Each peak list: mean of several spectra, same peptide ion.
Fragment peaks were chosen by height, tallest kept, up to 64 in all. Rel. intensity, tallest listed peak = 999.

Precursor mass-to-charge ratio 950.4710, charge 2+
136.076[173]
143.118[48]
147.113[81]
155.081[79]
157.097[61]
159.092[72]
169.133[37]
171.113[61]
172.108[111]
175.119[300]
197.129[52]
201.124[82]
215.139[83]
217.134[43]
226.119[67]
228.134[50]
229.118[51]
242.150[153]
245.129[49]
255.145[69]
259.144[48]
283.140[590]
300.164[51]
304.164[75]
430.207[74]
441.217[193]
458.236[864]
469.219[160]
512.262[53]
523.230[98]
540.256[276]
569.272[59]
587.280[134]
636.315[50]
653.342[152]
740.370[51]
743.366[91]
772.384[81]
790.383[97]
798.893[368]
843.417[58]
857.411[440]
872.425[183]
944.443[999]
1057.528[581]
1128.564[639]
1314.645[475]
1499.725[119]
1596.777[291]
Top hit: GVFPGQWAISGGGVEPGER
Match confidence: 99%
Calculated mass: 1898.9275 Da | Backbone bonds with an ion: 13 of 18 | Protein match: Nucleoside triphosphatase NudI (nudI, P52006) | Protein positions: 27-45 | Protein's organism: Escherichia coli
Fragment annotation: {"175.119": "y1", "587.280": "y5", "743.366": "y7", "857.411": "y9", "944.443": "y10", "1057.528": "y11", "1128.564": "y12", "1314.645": "y13", "1499.725": "y15", "798.893": "y16^2", "872.425": "y17^2", "157.097": "b2", "304.164": "b3", "458.236": "b5", "772.384": "b7", "843.417": "b8", "1596.777": "b17", "790.383": "y16-NH3^2", "569.272": "b6-NH3", "155.081": "internal-PG", "201.124": "internal-IS", "217.134": "internal-FP-CO", "229.118": "internal-VE", "245.129": "internal-FP", "283.140": "internal-PGQ", "430.207": "internal-FPGQ", "469.219": "internal-PGQW", "540.256": "internal-PGQWA", "653.342": "internal-PGQWAI", "159.092": "imm W"}

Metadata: The biological material was derived from Escherichia coli. Dissociation method: HCD.